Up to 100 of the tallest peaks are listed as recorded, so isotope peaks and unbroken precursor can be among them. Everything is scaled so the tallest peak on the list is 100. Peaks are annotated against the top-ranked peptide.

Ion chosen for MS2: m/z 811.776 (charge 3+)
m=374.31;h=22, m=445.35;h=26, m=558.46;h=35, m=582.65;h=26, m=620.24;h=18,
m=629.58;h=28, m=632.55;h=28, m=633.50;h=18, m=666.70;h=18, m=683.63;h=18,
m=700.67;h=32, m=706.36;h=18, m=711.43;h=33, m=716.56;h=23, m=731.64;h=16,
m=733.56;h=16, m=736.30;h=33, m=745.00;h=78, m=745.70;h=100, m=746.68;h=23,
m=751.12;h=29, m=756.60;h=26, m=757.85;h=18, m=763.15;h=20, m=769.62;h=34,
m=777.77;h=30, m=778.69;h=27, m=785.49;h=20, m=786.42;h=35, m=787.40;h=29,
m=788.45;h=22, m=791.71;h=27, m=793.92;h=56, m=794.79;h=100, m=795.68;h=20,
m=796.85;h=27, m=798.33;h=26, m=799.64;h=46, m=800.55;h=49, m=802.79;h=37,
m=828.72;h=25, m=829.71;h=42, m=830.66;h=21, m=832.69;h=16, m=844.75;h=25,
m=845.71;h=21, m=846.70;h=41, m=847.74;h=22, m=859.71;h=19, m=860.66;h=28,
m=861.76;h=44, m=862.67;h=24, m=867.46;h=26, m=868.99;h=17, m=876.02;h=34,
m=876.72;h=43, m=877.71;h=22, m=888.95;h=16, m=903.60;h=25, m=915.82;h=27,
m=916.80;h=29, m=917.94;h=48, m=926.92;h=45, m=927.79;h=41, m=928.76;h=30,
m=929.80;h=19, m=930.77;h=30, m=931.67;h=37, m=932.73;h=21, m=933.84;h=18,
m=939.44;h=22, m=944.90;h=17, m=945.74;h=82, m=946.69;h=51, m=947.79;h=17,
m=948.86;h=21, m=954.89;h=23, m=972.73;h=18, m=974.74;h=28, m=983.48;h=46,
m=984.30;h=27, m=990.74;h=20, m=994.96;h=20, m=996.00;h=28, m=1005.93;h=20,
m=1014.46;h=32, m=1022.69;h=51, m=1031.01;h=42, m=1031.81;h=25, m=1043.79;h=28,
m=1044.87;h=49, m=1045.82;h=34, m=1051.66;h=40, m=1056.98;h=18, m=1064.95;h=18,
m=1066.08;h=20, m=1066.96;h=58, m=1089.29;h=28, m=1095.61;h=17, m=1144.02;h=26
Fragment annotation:
y4	374.31
y5	445.35
y6	558.46
y7	629.58
y8	700.67
y9	829.71
y10	930.77
y15²⁺	745.00
y16²⁺	794.79
y17²⁺	876.02
y18²⁺	926.92
y19²⁺	983.48
b6	582.65
b7	683.63
b8	846.70
b9	945.74
b20²⁺	1031.01
y9 isotope	830.66
b8 isotope	847.74
b9 isotope	946.69
Potential peptides:
1) VLNAALTYVPTLGW[+3.9949]TEAAIAAGAR	more likely than not, 80%
Observed mass: 2432.306 Da

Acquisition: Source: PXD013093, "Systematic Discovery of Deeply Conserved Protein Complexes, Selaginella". Species of origin: Selaginella moellendorffii. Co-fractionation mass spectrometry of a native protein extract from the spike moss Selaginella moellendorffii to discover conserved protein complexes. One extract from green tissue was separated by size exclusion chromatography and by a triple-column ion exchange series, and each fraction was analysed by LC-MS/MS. For digestion, trypsin was used. Note that the instrument was Orbitrap Fusion Lumos. Fragment masses are of low resolution, good to about 0.5 m/z.